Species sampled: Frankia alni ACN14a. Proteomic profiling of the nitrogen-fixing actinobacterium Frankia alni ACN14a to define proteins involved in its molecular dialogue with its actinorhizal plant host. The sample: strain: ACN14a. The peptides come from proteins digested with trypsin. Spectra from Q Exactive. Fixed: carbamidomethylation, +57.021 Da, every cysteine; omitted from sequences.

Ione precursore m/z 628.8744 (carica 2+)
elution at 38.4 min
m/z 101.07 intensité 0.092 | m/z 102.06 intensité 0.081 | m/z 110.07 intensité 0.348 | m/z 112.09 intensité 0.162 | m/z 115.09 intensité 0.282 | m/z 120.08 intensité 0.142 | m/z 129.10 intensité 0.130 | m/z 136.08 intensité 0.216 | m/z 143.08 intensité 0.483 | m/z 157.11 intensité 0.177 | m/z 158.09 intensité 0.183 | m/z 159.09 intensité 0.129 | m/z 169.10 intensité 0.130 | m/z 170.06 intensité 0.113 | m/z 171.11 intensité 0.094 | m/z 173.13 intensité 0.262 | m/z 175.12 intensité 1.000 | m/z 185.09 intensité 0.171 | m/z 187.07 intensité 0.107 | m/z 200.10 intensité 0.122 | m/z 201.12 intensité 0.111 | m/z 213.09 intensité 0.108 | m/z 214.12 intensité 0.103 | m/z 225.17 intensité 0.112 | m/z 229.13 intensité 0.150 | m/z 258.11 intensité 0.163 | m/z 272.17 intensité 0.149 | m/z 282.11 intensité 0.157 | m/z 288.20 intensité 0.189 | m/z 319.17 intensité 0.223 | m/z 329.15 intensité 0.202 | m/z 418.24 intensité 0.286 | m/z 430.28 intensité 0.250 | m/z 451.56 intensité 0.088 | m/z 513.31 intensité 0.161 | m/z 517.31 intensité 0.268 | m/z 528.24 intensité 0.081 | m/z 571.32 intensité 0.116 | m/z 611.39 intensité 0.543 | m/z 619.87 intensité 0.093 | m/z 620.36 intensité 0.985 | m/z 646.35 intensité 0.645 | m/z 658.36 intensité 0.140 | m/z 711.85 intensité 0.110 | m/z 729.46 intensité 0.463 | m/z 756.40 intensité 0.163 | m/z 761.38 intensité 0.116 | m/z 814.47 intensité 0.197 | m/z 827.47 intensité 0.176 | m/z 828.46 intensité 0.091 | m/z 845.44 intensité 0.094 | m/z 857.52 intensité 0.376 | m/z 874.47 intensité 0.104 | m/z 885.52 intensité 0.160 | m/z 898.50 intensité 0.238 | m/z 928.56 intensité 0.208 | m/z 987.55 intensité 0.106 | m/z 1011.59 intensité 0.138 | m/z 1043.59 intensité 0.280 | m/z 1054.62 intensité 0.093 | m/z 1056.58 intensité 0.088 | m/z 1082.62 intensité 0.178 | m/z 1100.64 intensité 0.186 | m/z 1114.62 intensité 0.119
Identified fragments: 102.06 -> Imm-E; 112.09 -> Imm-R-17; 157.11 -> y1-18; 158.09 -> y1-17; 175.12 -> y1; 229.13 -> y2-17; 430.28 -> y4; 611.39 -> b5; 619.87 -> parent-18(2+); 620.36 -> parent-17(2+); 646.35 -> y6; 761.38 -> y7; 827.47 -> b7; 874.47 -> y8; 898.50 -> b8; 987.55 -> y9; 1011.59 -> b9; 1082.62 -> b10; 1100.64 -> y10
Best match: RLLLDSEALAR [strong, 90%]
Elemental formula: C54H97N17O17
Theoretical neutral mass: 1255.7248 Da
Matched intensity: 41%
Cleavages seen: 9 of 10
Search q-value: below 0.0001
Protein match: Aminoglycoside phosphotransferase domain-containing protein (FRAAL2891, Q0RLR9)
Location: 325-335
Protein's organism: Frankia alni
Observed mass: 1255.734 Da
Probably mixed in: AAADAQVLVVGSR/2 at m/z 628.85, with 143.08 -> b2; 214.12 -> b3; 319.17 -> y3; 329.15 -> b4; 418.24 -> y4; 517.31 -> y5; 528.24 -> b6; 729.46 -> y7; 857.52 -> y8; 928.56 -> y9; 1043.59 -> y10; 1114.62 -> y11